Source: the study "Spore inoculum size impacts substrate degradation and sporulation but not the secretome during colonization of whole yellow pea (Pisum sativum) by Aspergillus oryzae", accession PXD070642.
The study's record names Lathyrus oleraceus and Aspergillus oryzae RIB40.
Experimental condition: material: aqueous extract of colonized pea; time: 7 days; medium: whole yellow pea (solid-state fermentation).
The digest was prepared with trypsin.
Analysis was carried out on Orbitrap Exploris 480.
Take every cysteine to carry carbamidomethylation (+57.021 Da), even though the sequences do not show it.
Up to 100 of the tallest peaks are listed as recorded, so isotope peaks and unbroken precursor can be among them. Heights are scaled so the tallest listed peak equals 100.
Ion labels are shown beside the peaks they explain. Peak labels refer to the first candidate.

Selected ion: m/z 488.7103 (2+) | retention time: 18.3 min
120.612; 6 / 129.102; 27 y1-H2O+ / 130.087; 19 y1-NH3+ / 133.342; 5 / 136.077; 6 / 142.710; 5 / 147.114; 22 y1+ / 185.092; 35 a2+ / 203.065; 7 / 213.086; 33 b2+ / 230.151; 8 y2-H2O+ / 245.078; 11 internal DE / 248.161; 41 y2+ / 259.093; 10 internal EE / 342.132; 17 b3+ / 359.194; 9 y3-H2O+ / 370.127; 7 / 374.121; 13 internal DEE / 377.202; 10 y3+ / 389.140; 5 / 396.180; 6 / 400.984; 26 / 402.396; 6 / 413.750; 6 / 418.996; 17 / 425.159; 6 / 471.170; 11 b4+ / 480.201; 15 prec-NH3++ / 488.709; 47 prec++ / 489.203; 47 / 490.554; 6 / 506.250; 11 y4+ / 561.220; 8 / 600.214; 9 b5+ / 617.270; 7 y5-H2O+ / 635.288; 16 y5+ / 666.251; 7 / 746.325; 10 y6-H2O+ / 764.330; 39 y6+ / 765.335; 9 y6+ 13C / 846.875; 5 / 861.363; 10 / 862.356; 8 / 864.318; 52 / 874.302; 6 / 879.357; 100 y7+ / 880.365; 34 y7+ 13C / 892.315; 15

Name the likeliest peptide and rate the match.
PDEEEETK (confidence 99%)

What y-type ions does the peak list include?
y1, y2, y3, y4, y5, y6 and y7.

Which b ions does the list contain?
b2, b3, b4 and b5.

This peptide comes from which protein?
DNA, SC102 (AO090102000620, Q2U9Y1, Aspergillus oryzae), residues 217 to 224.

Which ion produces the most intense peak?
The peak at m/z 879.357 belongs to y7+, i.e. the last 7 residues (DEEEETK), charge 1+.